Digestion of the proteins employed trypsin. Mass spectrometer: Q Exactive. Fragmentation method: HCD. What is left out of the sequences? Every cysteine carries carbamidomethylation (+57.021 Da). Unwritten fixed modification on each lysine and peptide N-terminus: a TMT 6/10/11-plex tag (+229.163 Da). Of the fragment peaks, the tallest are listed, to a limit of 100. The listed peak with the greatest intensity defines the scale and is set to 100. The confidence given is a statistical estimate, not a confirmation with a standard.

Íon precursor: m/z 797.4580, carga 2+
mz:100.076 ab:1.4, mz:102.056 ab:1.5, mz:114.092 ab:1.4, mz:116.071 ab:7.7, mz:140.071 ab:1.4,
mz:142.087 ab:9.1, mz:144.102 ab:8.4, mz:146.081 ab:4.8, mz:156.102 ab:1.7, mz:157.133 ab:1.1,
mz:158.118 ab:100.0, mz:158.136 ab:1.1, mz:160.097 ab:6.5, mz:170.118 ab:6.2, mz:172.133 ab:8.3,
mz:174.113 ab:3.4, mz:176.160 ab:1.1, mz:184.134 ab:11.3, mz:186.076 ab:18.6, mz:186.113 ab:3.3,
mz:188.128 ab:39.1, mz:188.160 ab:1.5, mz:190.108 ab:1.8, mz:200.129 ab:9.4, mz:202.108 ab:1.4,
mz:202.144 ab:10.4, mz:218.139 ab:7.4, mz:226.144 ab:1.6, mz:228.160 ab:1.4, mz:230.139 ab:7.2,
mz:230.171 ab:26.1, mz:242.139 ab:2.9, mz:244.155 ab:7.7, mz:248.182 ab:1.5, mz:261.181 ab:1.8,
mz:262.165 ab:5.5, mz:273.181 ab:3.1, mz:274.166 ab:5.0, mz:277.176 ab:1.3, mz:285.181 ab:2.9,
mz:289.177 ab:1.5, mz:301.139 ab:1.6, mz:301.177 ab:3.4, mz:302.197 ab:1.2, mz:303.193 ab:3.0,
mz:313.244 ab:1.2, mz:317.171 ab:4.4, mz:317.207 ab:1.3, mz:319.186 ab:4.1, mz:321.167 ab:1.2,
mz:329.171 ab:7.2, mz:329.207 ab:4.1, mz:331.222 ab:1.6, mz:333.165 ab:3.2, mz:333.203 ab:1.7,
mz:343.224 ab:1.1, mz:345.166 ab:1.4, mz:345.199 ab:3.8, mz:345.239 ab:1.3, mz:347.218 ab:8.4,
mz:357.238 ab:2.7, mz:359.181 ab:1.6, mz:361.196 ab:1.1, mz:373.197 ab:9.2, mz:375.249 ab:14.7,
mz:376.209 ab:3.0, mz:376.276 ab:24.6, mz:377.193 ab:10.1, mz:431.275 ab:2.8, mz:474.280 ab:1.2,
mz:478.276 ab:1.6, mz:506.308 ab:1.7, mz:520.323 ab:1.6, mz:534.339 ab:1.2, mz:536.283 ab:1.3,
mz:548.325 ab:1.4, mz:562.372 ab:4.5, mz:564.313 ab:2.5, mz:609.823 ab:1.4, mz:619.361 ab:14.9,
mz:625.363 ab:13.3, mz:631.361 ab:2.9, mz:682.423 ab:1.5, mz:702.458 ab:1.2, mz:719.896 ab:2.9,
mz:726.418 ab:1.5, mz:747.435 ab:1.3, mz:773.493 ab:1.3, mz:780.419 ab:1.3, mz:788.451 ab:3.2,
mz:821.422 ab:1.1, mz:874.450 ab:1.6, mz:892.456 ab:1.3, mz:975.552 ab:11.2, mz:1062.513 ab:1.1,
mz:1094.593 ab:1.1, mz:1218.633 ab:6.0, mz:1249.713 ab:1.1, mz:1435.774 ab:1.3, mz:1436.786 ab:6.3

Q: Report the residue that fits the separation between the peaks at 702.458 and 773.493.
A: The gap amounts to 71.035; the matching residue is alanine (A) at residue mass 71.037.

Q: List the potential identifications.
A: DKASDAGDK, 98%

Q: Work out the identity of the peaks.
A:
376.28  y1 +K
548.33  y3 +GD
619.36  y4 +A
821.42  y6 +SD
892.46  y7 +A
1249.71  y8 +K
625.36  y8²⁺
345.20  b1 +D
702.46  b2 +K
773.49  b3 +A
975.55  b5 +SD
1218.63  b8 +AGD
609.82  b8²⁺
474.28  y2-NH3
301.18  y4-H2O²⁺
359.18  y5-NH3²⁺
874.45  y7-H2O
788.45  p-H2O²⁺
230.17  tag ion

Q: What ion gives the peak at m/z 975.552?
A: m/z 975.552 is assigned as b5, that is, the first 5 residues (DKASD), charge 1+.

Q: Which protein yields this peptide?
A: Disks large-associated protein 4 (Dlgap4, B1AZP2), residues 943 to 951.

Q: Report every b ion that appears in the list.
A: b1, b2, b3, b5 and b8.